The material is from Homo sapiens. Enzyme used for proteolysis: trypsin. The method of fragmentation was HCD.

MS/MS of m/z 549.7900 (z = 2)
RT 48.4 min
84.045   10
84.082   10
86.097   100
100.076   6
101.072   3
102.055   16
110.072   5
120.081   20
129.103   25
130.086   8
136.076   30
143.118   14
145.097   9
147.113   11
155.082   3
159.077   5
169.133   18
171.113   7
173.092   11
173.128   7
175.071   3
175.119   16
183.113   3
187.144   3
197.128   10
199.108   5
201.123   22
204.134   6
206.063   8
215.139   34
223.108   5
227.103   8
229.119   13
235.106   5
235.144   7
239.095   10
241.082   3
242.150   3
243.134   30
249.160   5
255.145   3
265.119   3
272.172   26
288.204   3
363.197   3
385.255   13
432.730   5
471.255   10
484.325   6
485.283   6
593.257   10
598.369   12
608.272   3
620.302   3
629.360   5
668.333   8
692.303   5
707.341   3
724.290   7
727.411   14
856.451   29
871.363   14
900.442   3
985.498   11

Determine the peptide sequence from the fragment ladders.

The precursor at m/z 549.7900, charge 2+, has a neutral mass of 1097.565 Da.

y series, reading in from the C-terminus, initial value water plus a proton (19.018):
y1 175.119: +156.101 = R
y2 272.172: +97.053 = P
y3 385.255: +113.083 = L/I
y4 484.325: +99.070 = V
y5 598.369: +114.044 = N
y6 727.411: +129.042 = E
y7 856.451: +129.040 = E
y8 985.498: +129.047 = maybe E
Step from the last y ion to MH+: 113.07 = L/I

Combined: L[129.047 Da]EENVLPR. These steps give only the mass of each gap. I and L are not distinguished.

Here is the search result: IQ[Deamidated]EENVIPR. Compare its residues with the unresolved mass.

- Q[Deamidated]: calculated 129.043, observed 129.047
The peptide's calculated mass is 1097.572 Da.

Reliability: 0.99
Explained peaks: 175.119 is y1; 272.172 is y2; 385.255 is y3; 484.325 is y4; 598.369 is y5; 727.411 is y6; 856.451 is y7; 985.498 is y8; 243.134 is b2; 255.145 is y2-NH3; 215.139 is a2; 84.045 is immonium E-H2O; 86.097 is immonium L/I; 102.055 is immonium E